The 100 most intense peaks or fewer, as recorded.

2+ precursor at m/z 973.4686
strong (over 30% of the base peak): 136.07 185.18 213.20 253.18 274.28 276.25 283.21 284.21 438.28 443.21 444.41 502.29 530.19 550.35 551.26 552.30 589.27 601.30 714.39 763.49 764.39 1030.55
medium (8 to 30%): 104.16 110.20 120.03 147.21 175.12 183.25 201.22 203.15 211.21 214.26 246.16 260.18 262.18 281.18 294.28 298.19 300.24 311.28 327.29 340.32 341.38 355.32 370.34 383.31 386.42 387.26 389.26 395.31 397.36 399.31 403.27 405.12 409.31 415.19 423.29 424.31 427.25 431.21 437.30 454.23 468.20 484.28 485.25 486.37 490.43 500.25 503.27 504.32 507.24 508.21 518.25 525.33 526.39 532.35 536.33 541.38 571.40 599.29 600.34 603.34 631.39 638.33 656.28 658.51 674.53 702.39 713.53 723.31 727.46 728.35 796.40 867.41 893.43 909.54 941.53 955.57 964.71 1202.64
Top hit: VLAAFELGDHEPDFETR
Est. probability: 99%
Other candidates: none found
PTMs: none
Precursor error: +0.5 ppm
Share of listed intensity explained: 28%
Bond coverage: 13 of 16
Neutral mass: 1944.923 Da
Peaks accounted for: 175.12 = y1; 276.25 = y2; 405.12 = y3; 552.30 = y4; 764.39 = y6; 893.43 = y7; 1030.55 = y8; 1202.64 = y10; 658.51 = y11++; 796.40 = y13++; 867.41 = y15++; 213.20 = b2; 284.21 = b3; 355.32 = b4; 502.29 = b5; 631.39 = b6; 484.28 = b5-H2O; 185.18 = a2; 327.29 = a4; 603.34 = a6; 964.71 = prec-H2O++; 110.20 = imm H; 120.03 = imm F

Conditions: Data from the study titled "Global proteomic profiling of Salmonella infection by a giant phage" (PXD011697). Source species: Salmonella phage SPN3US. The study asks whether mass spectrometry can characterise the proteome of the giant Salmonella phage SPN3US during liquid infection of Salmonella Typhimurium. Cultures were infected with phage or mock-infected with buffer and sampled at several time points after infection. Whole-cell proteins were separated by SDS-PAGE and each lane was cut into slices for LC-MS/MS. Conditions of this sample: material: cells; medium: M9CA medium with glucose. Proteins were subjected to digestion with trypsin. Tandem mass spectra were obtained on Orbitrap Fusion Lumos. The fragment scans are low resolution (about ±0.5 m/z).